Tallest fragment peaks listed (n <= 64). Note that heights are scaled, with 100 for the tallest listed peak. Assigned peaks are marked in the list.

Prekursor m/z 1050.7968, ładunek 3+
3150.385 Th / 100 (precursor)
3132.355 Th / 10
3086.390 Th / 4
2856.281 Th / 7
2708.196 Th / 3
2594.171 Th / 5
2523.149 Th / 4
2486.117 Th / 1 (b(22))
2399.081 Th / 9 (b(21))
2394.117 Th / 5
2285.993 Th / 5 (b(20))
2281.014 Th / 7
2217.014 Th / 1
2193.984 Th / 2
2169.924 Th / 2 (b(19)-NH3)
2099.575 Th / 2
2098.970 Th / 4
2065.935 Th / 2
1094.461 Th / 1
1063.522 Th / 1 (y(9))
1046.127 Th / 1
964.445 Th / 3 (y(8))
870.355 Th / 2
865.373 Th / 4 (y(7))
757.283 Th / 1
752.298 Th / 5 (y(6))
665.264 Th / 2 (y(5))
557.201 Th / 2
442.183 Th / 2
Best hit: TLYDAELSQMQSHIS(+79.97)DTSVVLSM(+15.99)DNNR (prob. 0.15); else TLYDAELSQMQSHISDTS(+79.97)VVLSM(+15.99)DNNR (prob. 0.10); else TLYDAELSQMQS(+79.97)HISDTSVVLSM(+15.99)DNNR (prob. 0.10); else TLYDAELS(+79.97)QMQSHISDTSVVLSM(+15.99)DNNR (prob. 0.05)
The doubt is over which residue is modified.
Measured neutral mass: 3149.369 Da

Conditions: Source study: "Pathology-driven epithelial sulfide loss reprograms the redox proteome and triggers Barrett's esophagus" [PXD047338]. The sample comes from Homo sapiens. Conditions of this sample: material: esophageal biopsy. The enzyme used for digestion was trypsin. Instrument = timsTOF Pro 2.